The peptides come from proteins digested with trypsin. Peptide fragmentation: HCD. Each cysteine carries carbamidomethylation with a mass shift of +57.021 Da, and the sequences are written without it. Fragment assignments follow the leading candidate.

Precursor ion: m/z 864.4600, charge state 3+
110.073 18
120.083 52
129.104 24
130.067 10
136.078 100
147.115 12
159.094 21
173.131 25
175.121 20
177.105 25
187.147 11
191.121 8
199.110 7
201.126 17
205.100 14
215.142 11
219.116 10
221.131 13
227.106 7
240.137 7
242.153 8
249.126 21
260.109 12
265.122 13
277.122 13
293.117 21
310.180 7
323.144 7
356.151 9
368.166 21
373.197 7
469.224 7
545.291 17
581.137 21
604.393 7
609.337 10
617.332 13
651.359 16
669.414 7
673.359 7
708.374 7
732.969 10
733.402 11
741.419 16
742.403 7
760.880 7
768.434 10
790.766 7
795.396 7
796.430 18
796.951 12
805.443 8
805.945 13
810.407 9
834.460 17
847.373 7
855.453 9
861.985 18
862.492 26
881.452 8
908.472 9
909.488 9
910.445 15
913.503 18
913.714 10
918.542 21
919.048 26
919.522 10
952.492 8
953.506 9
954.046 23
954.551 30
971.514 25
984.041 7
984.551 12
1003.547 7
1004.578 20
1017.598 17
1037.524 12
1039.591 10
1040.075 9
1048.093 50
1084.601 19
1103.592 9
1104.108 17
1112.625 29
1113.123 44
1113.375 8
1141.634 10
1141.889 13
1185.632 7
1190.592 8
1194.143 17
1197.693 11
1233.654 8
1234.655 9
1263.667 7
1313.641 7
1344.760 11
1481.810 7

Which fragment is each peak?
* 147.115 = y1+ +K
* 733.402 = y6+
* 834.460 = y7+ +T
* 971.514 = y8+ +H
* 1084.601 = y9+ +I
* 1197.693 = y10+ +I
* 1344.760 = y11+ +F
* 1481.810 = y12+ +H
* 741.419 = y12++
* 805.443 = y13++ +Q
* 861.985 = y14++ +I
* 918.542 = y15++ +L
* 954.046 = y16++ +A
* 1004.578 = y17++ +T
* 1048.093 = y18++ +S
* 1112.625 = y19++ +E
* 1194.143 = y20++ +Y
* 205.100 = b2+ +GF
* 368.166 = b3+ +Y
* 129.104 = y1-H2O+
* 953.506 = y8-H2O+
* 796.430 = y13-H2O++
* 1039.591 = y18-NH3++
* 1103.592 = y19-H2O++
* 1104.108 = y19-NH3++
* 1185.632 = y20-NH3++
* 177.105 = a2+
* 110.073 = immonium H
* 120.083 = immonium F
* 136.078 = immonium Y
* 805.945 = y13++ iso1
* 862.492 = y14++ iso1
* 919.048 = y15++ iso1
* 954.551 = y16++ iso1
* 1113.123 = y19++ iso1

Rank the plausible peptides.
GFYESTALIQHFIIHTGERPFK
Match confidence: 99%